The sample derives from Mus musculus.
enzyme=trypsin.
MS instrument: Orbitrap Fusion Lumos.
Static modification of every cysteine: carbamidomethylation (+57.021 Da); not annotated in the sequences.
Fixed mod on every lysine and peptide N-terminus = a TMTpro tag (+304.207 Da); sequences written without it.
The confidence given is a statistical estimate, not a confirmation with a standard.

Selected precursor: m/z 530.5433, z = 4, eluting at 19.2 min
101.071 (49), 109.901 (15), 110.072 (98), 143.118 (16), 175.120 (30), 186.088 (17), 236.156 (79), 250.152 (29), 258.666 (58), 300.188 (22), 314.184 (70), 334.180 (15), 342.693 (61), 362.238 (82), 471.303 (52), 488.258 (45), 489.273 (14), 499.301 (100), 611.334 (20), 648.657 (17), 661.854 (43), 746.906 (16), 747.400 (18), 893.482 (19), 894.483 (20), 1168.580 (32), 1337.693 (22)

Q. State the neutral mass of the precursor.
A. 2118.144 Da; that is (m/z − 1.00728) times 4.

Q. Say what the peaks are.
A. y1 = 175.120 | y4 = 488.258 | y8 2+ = 611.334 | y9 2+ = 661.854 | y11 2+ = 746.906 | b1 = 362.238 | b2 = 499.301 | b2 2+ = 250.152 | b3 2+ = 314.184 | b4 2+ = 342.693 | b4-NH3 2+ = 334.180 | a2 = 471.303 | int QG = 186.088 | immonium Q = 101.071 | immonium H = 110.072

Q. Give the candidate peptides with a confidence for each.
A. GHQGITGDKEGQQR (0.99)

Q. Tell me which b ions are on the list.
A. b1, b2, b3 and b4.

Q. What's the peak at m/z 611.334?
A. m/z 611.334 is identified as y8 2+, representing the last 8 residues (GDKEGQQR), charge 2+.

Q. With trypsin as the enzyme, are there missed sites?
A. The sequence shows 1: after K9.